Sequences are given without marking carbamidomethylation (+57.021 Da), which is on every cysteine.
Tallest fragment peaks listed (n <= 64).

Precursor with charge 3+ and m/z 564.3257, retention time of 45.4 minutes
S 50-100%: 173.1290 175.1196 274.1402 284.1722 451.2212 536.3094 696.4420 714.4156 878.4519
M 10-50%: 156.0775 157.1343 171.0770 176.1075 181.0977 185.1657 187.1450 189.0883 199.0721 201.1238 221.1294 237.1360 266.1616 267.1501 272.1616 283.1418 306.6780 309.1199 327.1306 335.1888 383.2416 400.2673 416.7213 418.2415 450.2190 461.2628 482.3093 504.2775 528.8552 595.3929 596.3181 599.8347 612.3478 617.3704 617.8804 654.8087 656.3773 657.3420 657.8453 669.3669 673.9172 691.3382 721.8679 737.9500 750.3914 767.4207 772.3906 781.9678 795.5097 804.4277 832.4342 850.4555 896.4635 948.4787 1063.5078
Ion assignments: 284.1722 = y2 +HK, 383.2416 = y3 +V, 482.3093 = y4 +V, 595.3929 = y5 +I, 696.4420 = y6 +T, 795.5097 = y7 +V, 617.3704 = y11^2+, 673.9172 = y12^2+ +L, 737.9500 = y13^2+ +Q, 896.4635 = b8, 266.1616 = y2-H2O, 199.0721 = b2-H2O, 327.1306 = b3-H2O, 596.3181 = b5-H2O, 750.3914 = b7-H2O, 878.4519 = b8-H2O, 189.0883 = a2, 283.1418 = int. PGQ
Peptide call: ESQLRPGQVTIVVHK (0.99)
Mods: none | Matched intensity: 33% | Bond coverage: 9 of 14 | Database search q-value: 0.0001 | Species: Chlamydomonas reinhardtii | Precursor neutral mass: 1689.955 Da

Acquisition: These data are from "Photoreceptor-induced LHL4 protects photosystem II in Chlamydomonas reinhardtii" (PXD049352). The biological source of the sample is Chlamydomonas reinhardtii. Protein cleavage by trypsin. Instrument for these spectra: Orbitrap Exploris 480.